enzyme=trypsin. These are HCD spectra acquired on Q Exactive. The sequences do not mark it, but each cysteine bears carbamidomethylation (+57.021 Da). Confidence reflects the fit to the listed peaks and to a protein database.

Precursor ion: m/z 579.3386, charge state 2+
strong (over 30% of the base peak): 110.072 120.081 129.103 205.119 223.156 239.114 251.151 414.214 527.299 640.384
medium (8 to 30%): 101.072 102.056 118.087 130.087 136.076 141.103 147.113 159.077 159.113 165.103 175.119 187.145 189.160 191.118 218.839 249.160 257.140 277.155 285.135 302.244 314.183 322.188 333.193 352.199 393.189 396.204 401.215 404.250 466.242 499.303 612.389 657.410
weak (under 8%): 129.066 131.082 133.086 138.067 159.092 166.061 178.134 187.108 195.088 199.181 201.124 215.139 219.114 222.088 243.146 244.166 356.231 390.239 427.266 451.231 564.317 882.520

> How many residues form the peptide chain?
9 residues in total.

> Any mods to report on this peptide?
Affirmative: a diglycine remnant of ubiquitin on K6.

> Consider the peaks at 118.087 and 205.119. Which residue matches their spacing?
A residue mass of 87.032, that of serine (S), matches the observed gap of 87.032.

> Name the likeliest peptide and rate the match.
HLYILK(gg)ASV [almost certain, 99%]

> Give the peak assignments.
118.087 is y1, 205.119 is y2, 251.151 is b2, 414.214 is b3, 527.299 is b4, 640.384 is b5, 882.520 is b6, 187.108 is y2-H2O, 396.204 is b3-H2O, 223.156 is a2, 499.303 is a4, 612.389 is a5, 131.082 is internal AS-CO, 159.077 is internal AS, 249.160 is internal LY-CO, 277.155 is internal LY, 314.183 is internal K(gg)A, 356.231 is internal LK(gg), 390.239 is internal LYI, 401.215 is internal K(gg)AS, 427.266 is internal LK(gg)A, 110.072 is Imm-H, 136.076 is Imm-Y

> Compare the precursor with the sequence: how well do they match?
Error +1.9 ppm vs. calculated m/z 579.3375.

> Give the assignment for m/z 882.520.
m/z 882.520 is identified as b6, representing the first 6 residues (HLYILK), charge 1+.